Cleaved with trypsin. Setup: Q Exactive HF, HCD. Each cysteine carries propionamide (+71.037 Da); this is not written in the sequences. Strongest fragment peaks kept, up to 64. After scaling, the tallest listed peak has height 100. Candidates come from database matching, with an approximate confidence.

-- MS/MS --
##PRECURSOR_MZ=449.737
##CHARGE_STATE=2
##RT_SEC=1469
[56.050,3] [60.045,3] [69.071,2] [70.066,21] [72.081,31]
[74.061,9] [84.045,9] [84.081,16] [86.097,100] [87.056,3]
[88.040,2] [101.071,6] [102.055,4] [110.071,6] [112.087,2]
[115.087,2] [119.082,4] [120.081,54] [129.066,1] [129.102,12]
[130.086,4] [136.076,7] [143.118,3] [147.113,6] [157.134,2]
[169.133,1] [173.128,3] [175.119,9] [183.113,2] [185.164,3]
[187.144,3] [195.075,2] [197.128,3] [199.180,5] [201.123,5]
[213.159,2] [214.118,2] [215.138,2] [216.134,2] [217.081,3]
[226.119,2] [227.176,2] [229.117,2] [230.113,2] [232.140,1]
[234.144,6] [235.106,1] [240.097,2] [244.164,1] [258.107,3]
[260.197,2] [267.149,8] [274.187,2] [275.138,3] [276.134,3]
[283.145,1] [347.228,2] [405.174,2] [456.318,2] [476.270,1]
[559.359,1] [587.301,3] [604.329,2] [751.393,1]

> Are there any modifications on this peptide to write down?
No, none.

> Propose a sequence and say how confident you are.
FFQELSK
Estimated probability: 0.99

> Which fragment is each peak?
86.097 imm L/I; 120.081 imm F; 84.081 imm K-17; 129.102 y1-18; 84.045 imm E-18; 267.149 a2; 147.113 y1; 101.071 imm Q; 234.144 y2; 201.123 internal LS; 130.086 y1-17; 102.055 imm E; 60.045 imm S; 258.107 internal QE; 173.128 internal LS-28; 276.134 internal FQ; 587.301 y5-17; 230.113 internal QE-28; 347.228 y3; 216.134 y2-18; 240.097 internal QE-18; 183.113 internal LS-18; 405.174 internal FQE; 604.329 y5; 476.270 y4; 751.393 y6

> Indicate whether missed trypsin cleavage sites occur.
Zero missed sites.

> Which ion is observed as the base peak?
The ion imm L/I gives the peak at m/z 86.097; it corresponds to the immonium ion of leucine or isoleucine.